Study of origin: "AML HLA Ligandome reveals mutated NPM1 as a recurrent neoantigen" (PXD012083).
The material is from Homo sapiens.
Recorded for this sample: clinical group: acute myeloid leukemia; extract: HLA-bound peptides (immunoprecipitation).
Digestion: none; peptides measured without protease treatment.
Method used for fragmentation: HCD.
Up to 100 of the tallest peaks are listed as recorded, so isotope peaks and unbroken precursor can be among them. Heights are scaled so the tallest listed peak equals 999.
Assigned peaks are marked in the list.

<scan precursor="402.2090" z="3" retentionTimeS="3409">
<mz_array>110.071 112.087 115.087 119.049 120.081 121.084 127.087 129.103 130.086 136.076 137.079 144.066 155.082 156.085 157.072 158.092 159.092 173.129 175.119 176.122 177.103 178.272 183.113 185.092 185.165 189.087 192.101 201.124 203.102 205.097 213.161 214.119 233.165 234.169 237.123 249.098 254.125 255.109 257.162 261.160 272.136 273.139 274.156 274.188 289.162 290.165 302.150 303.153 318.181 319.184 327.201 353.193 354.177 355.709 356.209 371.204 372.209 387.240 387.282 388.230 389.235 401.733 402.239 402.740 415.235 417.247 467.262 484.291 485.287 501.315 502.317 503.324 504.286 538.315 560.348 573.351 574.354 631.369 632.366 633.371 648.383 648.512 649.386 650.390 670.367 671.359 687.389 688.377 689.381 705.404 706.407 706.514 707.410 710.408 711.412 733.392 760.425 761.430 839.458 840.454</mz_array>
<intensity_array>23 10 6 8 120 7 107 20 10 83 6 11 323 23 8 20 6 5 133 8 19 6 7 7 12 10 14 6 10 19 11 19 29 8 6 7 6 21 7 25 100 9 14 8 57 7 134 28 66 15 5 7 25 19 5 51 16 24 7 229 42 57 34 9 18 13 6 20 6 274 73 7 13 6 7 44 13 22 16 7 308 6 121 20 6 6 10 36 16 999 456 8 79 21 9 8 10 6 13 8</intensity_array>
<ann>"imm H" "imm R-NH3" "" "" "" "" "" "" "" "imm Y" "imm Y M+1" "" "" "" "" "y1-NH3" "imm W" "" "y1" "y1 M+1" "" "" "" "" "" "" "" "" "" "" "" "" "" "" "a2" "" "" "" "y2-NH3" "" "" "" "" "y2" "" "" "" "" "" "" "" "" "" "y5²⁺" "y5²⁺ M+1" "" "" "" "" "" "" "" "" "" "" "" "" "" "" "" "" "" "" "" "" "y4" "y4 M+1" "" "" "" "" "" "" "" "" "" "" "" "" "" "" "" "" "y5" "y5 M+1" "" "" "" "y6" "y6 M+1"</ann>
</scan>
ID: YTTEHWLVR, probability 90%
Modifications: none; Elemental formula: C56H81N15O15; Calculated mass: 1203.6037 Da; Precursor mass error: +1.3 ppm; Share of listed intensity explained: 9%; Source protein: Dolichyl-diphosphooligosaccharide--protein glycosyltransferase subunit STT3A (STT3A, P46977); Protein positions: 682-690